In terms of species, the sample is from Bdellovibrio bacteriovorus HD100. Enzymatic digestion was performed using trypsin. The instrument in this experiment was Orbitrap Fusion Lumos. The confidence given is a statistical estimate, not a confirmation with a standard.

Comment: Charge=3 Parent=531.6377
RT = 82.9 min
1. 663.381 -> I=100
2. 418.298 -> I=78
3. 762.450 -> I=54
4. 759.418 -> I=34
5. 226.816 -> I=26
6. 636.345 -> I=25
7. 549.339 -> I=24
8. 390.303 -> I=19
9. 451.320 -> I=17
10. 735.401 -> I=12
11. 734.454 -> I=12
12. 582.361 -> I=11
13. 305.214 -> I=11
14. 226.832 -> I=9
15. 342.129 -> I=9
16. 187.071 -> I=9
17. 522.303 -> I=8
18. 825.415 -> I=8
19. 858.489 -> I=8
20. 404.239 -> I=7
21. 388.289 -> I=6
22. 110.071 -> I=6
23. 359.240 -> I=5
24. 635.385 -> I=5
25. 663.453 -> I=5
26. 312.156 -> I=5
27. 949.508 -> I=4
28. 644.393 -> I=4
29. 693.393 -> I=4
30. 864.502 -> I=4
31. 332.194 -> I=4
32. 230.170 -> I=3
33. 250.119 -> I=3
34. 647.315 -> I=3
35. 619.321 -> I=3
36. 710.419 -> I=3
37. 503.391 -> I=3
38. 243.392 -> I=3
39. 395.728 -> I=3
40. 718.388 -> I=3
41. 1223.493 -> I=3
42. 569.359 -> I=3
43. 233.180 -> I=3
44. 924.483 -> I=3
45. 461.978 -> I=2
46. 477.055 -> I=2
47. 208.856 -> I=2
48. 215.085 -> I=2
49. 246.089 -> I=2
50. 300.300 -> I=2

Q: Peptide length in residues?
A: The peptide has 11 residues.

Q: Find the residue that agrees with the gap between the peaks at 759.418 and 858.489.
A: The gap is 99.071, which matches valine (V), residue mass 99.068.

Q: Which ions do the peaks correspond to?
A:
305.214 → tag ion
342.129 → internal PED
359.240 → y3
390.303 → a1
418.298 → b1
522.303 → y4
619.321 → y5-NH3
636.345 → y5
644.393 → b3
718.388 → y6-NH3
759.418 → b4
858.489 → b5
949.508 → y8

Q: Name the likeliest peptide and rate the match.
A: {"(tmtpro)-LPEDVVNYIAR": 0.99}

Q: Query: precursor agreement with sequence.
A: Calculated m/z 531.6371 implies an error of +1.1 ppm.

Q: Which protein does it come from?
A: Chromosomal replication initiator protein DnaA (dnaA, Q6MRS1), residues 319 to 329.